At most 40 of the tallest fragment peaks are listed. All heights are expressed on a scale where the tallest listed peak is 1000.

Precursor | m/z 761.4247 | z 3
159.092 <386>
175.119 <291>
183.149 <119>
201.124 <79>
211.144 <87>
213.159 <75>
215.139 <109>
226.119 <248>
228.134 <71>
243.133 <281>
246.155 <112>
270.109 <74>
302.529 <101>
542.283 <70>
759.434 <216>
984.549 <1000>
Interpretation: IEEAVVVASSLTVPQVTALAER (confidence 60%)
Fragment assignments:
984.55	y9+
175.12	y1+
243.13	b2+
226.12	internal-PQ
759.43	y7+
215.14	a2+
201.12	internal-SL
228.13	internal-QV
542.28	b5+

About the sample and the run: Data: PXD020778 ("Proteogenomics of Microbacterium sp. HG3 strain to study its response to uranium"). The sample was sourced from Microbacterium sp. Proteins were separated by SDS-PAGE, gel bands were excised and digested with trypsin, and peptides were analysed by nanoLC-MS/MS with a 180-min gradient on a Q Exactive HF. Recorded for this sample: strain: HG3. The protein sample was treated with trypsin for digestion. Instrument: Q Exactive HF.